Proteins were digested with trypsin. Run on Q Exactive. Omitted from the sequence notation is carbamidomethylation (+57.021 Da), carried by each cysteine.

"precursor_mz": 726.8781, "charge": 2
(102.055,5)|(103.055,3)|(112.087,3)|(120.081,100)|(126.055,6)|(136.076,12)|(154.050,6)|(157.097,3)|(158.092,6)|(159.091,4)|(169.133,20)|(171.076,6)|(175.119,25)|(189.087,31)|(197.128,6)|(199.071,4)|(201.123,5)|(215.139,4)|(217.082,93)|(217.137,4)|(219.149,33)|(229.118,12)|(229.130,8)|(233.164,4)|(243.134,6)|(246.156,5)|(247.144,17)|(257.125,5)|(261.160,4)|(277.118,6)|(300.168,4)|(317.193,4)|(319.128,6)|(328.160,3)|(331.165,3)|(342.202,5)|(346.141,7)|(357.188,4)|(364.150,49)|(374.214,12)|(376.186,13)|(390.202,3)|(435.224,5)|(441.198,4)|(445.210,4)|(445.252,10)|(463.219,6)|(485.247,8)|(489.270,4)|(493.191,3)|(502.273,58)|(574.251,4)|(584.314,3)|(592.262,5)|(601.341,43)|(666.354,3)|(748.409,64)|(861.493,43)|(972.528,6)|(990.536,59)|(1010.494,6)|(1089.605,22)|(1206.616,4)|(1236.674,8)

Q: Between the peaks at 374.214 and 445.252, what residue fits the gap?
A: It works out to 71.038, which fits alanine (A) (residue mass 71.037).

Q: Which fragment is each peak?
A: 175.119 y1 +R | 246.156 y2 +A | 317.193 y3 +A | 374.214 y4 +G | 445.252 y5 +A | 502.273 y6 +G | 601.341 y7 +V | 748.409 y8 +F | 861.493 y9 +L | 990.536 y10 +E | 1089.605 y11 +V | 1236.674 y12 +F | 217.082 b2 +SE | 364.150 b3 +F | 463.219 b4 +V | 592.262 b5 +E | 158.092 y1-NH3 | 229.130 y2-NH3 | 300.168 y3-NH3 | 357.188 y4-NH3 | 485.247 y6-NH3 | 584.314 y7-NH3 | 972.528 y10-H2O | 199.071 b2-H2O | 346.141 b3-H2O | 445.210 b4-H2O | 574.251 b5-H2O | 189.087 a2 | 435.224 a4 | 157.097 internal-VG | 201.123 internal-VE-CO | 215.139 internal-EL-CO | 219.149 internal-FV-CO | 229.118 internal-VE | 233.164 internal-LF-CO | 243.134 internal-EL | 247.144 internal-FV | 257.125 internal-GAGA | 261.160 internal-LF | 277.118 internal-EF | 342.202 internal-VEL | 376.186 internal-EFV | 390.202 internal-ELF | 489.270 internal-FVEL | 102.055 immonium E | 112.087 immonium R-NH3 | 120.081 immonium F

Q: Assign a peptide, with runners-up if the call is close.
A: SEFVELFVGAGAAR
Assignment confidence: very strong, 99%

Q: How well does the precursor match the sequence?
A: Referenced to the computed m/z of 726.8777, the error is +0.5 ppm.

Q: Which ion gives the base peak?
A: m/z 120.081 is immonium F: the immonium ion of phenylalanine.